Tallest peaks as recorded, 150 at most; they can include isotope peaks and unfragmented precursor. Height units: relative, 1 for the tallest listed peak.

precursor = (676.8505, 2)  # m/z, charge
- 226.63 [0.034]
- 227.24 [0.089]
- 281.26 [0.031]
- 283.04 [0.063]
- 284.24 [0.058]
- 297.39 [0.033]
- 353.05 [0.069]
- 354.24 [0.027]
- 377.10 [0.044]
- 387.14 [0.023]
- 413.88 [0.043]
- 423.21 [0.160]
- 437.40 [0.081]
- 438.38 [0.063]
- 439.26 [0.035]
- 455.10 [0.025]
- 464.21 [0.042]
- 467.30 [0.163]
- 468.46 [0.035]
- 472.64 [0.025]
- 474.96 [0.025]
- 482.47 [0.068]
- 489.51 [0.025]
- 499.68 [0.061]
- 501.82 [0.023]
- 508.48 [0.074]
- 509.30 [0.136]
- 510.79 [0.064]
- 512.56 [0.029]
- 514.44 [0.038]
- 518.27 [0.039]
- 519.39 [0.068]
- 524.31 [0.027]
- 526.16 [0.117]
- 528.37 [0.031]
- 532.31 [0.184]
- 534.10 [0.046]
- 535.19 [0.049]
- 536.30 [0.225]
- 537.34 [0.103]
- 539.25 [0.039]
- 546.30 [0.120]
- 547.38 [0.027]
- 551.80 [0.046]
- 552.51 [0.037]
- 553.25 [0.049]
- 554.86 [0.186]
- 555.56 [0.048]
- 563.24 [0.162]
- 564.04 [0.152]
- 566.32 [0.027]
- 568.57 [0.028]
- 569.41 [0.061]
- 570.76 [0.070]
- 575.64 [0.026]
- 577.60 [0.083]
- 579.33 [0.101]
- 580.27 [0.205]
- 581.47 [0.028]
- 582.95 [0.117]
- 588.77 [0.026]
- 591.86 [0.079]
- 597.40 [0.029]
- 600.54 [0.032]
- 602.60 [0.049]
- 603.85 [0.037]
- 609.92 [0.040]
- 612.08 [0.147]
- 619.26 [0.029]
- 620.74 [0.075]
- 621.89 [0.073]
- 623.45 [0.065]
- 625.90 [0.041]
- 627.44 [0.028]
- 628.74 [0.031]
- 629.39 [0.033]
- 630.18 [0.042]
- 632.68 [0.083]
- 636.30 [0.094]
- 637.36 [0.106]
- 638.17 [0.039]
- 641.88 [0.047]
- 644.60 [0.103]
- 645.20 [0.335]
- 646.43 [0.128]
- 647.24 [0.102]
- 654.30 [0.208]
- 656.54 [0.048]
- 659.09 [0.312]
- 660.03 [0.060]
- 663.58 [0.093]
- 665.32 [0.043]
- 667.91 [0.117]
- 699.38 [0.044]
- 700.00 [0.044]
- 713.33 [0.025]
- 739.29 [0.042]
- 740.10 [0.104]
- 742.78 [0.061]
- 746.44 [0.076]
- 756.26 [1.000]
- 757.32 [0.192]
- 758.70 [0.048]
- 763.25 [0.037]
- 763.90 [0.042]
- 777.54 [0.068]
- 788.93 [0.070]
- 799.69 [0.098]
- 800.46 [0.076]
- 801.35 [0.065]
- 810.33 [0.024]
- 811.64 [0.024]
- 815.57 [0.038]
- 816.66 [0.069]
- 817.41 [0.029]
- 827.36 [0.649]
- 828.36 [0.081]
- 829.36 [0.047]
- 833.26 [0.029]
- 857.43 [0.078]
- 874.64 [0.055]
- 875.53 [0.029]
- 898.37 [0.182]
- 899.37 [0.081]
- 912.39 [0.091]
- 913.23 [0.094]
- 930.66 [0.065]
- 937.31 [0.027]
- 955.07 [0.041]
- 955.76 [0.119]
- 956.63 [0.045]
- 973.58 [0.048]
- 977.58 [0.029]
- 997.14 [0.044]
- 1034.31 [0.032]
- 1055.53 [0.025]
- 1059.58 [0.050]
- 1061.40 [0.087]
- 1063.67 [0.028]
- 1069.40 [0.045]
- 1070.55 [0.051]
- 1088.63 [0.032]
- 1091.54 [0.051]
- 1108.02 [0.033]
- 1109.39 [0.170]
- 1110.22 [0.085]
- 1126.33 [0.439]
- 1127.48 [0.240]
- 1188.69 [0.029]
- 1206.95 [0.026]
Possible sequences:
  ILGNGAAGYLM[Oxidation]EK: 99%
Modified residues: oxidation on M11
Mass error: +4.3 ppm
Backbone bonds with an ion: 8 of 12
Measured neutral mass: 1351.686 Da
Residues the ladder does not order: N4-G5, M11-K13
Fragment annotation:
227.24,b(2)
423.21,y(3)
509.30,b(6)-NH3
526.16,b(6)
536.30,y(4)
537.34,y(4) isotope
579.33,b(7)-H2O
580.27,b(7)-NH3
597.40,b(7)
636.30,b(8)-H2O
637.36,b(8)-NH3
638.17,b(8)-NH3 isotope
654.30,b(8)
667.91,p-H2O++
699.38,y(5)
756.26,y(6)
757.32,y(6) isotope
817.41,b(9)
827.36,y(7)
828.36,y(7) isotope
898.37,y(8)
899.37,y(8) isotope
912.39,b(10)-H2O
1069.40,y(10)
1109.39,y(11)-NH3
1110.22,y(11)-NH3 isotope
1126.33,y(11)
1127.48,y(11) isotope

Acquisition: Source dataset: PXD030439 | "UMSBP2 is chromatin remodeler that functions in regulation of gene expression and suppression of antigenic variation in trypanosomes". Sampled organism(s): Trypanosoma brucei. The study examines whether the Trypanosoma brucei zinc-finger protein UMSBP2 acts as a chromatin remodeler. Proteins binding UMSBP2 were captured from cell lysate on an affinity column carrying UMSBP2, eluted with high salt, separated by SDS-PAGE, and gel bands were identified by LC-MS/MS. The sample: material: cell lysate; treatment: affinity pull-down with TbUMSBP2 bait; extract: high-salt eluate, SDS-PAGE gel band, tryptic digest. The peptides come from proteins digested with trypsin. For these measurements the instrument was LTQ Orbitrap and fragmentation was done by CID. Fragment tolerance: 0.5 m/z.